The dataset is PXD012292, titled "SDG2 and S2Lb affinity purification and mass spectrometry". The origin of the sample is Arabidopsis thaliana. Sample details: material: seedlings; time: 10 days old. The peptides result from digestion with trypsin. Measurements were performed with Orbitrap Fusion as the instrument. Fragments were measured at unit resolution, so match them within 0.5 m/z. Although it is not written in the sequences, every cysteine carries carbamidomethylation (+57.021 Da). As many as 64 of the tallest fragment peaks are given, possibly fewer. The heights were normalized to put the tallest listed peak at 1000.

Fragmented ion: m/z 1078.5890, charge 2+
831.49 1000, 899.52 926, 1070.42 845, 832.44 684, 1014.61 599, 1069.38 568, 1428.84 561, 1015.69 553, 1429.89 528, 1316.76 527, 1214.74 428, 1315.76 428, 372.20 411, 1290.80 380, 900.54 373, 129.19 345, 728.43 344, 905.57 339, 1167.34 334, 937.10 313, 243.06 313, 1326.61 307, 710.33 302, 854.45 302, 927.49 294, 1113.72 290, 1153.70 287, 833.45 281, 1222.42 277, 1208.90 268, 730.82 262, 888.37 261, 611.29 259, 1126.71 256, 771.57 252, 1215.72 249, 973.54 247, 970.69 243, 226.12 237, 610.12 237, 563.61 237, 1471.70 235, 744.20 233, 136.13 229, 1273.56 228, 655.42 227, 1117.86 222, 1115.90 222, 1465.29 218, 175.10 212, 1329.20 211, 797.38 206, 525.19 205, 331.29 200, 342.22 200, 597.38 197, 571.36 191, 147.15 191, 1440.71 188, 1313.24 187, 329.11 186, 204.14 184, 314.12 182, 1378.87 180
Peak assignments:
- y1-H2O, 129.19
- y1, 147.15
- b2-NH3, 226.12
- b2, 243.06
- y3, 331.29
- b3, 372.20
- b6-H2O, 611.29
- b7-H2O, 710.33
- b7, 728.43
- y9, 899.52
- y9 isotope, 900.54
- y10, 1014.61
- precursor-H2O++, 1069.38
- y12, 1214.74
- y12 isotope, 1215.72
- y13, 1315.76
- y14, 1428.84
- y14 isotope, 1429.89
Ranked matches: {"LEELGSVLTSLDPGDSIVIAK": "90%"}
Calculated monoisotopic mass: 2155.1624 Da
Precursor error: +0.5 ppm
Intensity explained: 35%
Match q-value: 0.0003
Order not shown by the fragments: L1-E2, L4-V7, S10-L11, P13-V18, I19-A20